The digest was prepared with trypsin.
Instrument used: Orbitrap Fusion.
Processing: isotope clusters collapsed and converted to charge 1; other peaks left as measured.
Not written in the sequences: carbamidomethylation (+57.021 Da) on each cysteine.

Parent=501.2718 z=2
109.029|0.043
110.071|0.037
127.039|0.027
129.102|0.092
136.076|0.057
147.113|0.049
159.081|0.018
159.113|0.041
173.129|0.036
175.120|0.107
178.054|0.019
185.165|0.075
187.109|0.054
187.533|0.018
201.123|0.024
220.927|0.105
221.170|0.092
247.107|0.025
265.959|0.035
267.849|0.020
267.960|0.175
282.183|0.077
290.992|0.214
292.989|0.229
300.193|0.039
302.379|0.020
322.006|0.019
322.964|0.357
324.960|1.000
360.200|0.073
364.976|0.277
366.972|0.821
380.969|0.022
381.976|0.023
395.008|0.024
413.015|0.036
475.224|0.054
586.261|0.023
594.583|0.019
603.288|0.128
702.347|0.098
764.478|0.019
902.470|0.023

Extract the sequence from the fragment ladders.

The precursor at m/z 501.2718, charge 2+, has a neutral mass of 1000.529 Da.

y-ion ladder, read starting at the C-terminus, from H2O plus a proton (19.018):
y1 175.120: +156.102 = R
y3 360.200: +185.080 = a gap that could be A + N, or G + Q
y4 475.224: +115.024 = D
y5 603.288: +128.064 = Q
y6 702.347: +99.059 = V
y8 902.470: +200.123 = a gap that could be L/I + S, or T + V
From the last y ion to the intact peptide (MH+): 99.07 = V

b ladder (N-terminus first), start = proton (1.007):
b2 187.109: +186.102 = a gap that could be S + V
b3 300.193: +113.084 = L/I

Across the two ladders, b 187.109 to the complement of y 902.470: 87.04 = S

Result: VSLVQD<gap 185.080>R, incomplete where a mass is shown. L = Leu or Ile.

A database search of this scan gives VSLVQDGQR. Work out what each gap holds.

GQ weighs 185.080, for the gap of 185.080.
Total: 1000.530 Da calculated, 1000.529 Da from the precursor.

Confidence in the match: high, 99%
Fragment annotation: {"159.113": "a2", "175.120": "y1", "187.109": "b2", "282.183": "b3-H2O", "300.193": "b3", "360.200": "y3", "475.224": "y4", "586.261": "y5-NH3", "603.288": "y5", "702.347": "y6", "902.470": "y8"}